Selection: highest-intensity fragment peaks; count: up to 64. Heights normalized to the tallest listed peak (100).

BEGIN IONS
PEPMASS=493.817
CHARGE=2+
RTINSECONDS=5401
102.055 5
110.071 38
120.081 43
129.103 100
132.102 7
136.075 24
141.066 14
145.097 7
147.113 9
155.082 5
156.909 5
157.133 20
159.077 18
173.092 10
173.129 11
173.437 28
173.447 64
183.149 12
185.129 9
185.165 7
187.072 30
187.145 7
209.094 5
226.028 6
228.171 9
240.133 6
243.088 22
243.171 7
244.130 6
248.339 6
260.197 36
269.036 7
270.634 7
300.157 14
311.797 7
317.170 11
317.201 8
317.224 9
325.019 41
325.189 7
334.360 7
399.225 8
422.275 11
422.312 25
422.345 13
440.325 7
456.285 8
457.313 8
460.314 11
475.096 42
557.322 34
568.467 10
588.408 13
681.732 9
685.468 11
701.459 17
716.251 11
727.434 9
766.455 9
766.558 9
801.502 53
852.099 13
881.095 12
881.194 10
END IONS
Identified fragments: 132.102 is y1, 260.197 is y2, 460.314 is y4, 588.408 is y5, 187.072 is b2, 300.157 is b3, 399.225 is b4, 727.434 is b7, 243.171 is y2-NH3, 159.077 is a2, 102.055 is immonium E
Candidate: GELVKVTKI
Probability correct: 90%
Other contenders: none close
Chemical formula: C45H83N11O13 | Calculated monoisotopic mass: 985.6172 Da | Bonds covered: 6 of 8 | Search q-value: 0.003 | Protein match: Adapter molecule crk (CRK, P46108) | Residues: 261-269 | Measured neutral mass: 985.619 Da

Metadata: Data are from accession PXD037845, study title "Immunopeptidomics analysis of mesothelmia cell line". The material is from Homo sapiens. No digest: the peptides were measured without adding a protease. The instrument used was Orbitrap Fusion.